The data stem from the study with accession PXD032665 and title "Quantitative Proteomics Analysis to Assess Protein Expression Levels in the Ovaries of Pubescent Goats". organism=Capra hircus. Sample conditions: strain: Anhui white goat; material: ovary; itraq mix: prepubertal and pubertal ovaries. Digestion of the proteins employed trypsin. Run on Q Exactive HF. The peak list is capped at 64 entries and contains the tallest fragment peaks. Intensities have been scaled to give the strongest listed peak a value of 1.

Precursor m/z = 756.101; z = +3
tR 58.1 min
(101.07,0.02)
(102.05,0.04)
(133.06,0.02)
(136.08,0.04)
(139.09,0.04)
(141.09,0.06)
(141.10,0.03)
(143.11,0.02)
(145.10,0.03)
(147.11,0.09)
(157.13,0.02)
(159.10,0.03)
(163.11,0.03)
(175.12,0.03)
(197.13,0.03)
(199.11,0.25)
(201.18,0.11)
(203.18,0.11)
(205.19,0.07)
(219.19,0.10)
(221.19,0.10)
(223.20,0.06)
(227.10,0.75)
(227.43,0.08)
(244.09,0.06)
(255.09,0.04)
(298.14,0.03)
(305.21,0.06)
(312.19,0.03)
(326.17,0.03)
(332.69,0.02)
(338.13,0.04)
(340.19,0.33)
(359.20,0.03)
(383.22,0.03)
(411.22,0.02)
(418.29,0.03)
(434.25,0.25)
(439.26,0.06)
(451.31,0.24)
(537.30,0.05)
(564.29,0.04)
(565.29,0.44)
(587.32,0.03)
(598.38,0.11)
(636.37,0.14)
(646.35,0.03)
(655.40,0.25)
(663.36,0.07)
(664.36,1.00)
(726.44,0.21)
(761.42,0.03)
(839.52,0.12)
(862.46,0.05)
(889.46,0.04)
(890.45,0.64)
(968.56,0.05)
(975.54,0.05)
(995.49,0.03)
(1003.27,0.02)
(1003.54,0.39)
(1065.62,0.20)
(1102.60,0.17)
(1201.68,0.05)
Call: [iTRAQ8plex]-EMVPELVVPELAGFK[iTRAQ8plex]
Probability: 0.99
Could also be: none close
Molecular formula: C91[13C]14H172N22[15N]2O28S
Intensity explained: 78%
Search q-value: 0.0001
Precursor neutral mass: 2265.281 Da
Order not shown by the fragments: none
Peak labels:
102.05 E immonium
197.13 internal VP
199.11 internal PE-CO
227.10 internal PE
305.21 tag ion
340.19 internal PEL
411.22 internal PELA
434.25 b(1)
439.26 internal VPEL
451.31 y(1)
537.30 a(2)
565.29 b(2)
598.38 y(2)
636.37 a(3)
646.35 b(3)-H2O
655.40 y(3)
664.36 b(3)
726.44 y(4)
761.42 b(4)
839.52 y(5)
862.46 a(5)
890.45 b(5)
968.56 y(6)
975.54 a(6)
1003.54 b(6)
1065.62 y(7)
1102.60 b(7)
1201.68 b(8)